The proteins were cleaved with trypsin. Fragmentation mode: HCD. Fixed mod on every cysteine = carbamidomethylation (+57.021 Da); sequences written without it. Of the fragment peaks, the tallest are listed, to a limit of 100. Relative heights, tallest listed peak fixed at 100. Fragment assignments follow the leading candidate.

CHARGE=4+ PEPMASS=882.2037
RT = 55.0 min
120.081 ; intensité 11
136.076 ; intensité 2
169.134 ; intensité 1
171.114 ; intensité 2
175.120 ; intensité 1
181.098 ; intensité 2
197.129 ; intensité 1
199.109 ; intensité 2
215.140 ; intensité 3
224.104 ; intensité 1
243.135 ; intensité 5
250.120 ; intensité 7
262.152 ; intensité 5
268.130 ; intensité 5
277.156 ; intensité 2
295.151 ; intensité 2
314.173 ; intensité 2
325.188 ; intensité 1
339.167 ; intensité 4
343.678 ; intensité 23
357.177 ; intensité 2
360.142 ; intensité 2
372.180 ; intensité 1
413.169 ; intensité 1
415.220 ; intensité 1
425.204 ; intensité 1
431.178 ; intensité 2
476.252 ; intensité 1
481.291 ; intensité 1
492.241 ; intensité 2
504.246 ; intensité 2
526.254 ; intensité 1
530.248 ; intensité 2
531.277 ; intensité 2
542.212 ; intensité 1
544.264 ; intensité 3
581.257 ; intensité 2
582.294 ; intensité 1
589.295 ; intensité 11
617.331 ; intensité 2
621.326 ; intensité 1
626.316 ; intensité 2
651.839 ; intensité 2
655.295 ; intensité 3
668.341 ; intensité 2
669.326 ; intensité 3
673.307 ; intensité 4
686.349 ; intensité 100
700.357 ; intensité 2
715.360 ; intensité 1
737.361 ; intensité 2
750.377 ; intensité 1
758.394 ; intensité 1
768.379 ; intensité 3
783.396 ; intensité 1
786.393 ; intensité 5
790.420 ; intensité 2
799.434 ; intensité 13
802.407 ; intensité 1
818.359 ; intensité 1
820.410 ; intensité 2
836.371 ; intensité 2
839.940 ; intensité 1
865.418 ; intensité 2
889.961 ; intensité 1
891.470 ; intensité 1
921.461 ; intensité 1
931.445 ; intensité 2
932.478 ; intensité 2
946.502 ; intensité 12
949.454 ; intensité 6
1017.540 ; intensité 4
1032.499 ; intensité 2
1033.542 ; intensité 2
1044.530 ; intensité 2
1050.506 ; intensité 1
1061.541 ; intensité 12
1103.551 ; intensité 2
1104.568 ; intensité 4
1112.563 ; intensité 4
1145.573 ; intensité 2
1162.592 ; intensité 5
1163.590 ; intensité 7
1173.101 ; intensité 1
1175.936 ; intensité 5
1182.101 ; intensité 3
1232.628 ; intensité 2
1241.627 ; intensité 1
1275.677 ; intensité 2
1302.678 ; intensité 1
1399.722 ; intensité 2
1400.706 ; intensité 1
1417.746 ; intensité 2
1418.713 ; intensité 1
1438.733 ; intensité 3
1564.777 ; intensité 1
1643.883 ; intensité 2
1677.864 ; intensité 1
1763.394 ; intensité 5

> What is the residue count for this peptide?
The peptide has 32 residues.

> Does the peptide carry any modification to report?
Nope.

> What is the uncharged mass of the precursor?
From (m/z − 1.00728) × 4 we get 3524.786 Da.

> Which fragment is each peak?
[(175.120, "y1"), (262.152, "y2"), (492.241, "y4"), (589.295, "y5"), (295.151, "y5^2"), (686.349, "y6"), (343.678, "y6^2"), (799.434, "y7"), (946.502, "y8"), (1017.540, "y9"), (1104.568, "y10"), (1302.678, "y12"), (651.839, "y12^2"), (1182.101, "y22^2"), (1232.628, "y23^2"), (243.135, "b2"), (314.173, "b3"), (415.220, "b4"), (544.264, "b5"), (673.307, "b6"), (786.393, "b7"), (949.454, "b8"), (1163.590, "b10"), (1643.883, "b14"), (1112.563, "b20^2"), (668.341, "y6-18"), (669.326, "y6-17"), (1173.101, "y22-18^2"), (526.254, "b5-18"), (655.295, "b6-18"), (768.379, "b7-18"), (931.445, "b8-18"), (1044.530, "b9-18"), (1145.573, "b10-18"), (1103.551, "b20-18^2"), (215.140, "a2"), (758.394, "a7"), (921.461, "a8"), (1175.936, "prec^3"), (1763.394, "prec^2"), (169.134, "int(PV-28)"), (171.114, "int(TP-28)"), (181.098, "int(TP-18)"), (197.129, "int(PV)"), (199.109, "int(TP)"), (277.156, "int(IY)"), (325.188, "int(PVQ)"), (357.177, "int(PTSA)"), (360.142, "int(TEE)"), (372.180, "int(EEI)"), (425.204, "int(PPTE)"), (431.178, "int(EATE)"), (481.291, "int(PVQR)"), (504.246, "int(PTSAF)"), (581.257, "int(PPDAAE)"), (617.331, "int(PTSAFL)"), (120.081, "F immonium"), (136.076, "Y immonium")]

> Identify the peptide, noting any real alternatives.
LEATEEIYLTPVQRPPDAAEPTSAFLPPTESR
Confidence in the match: 0.99
Other possibilities: none found

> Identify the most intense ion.
The peak at m/z 686.349 is assigned to y6, which represents the last 6 residues (PPTESR), charge 1+.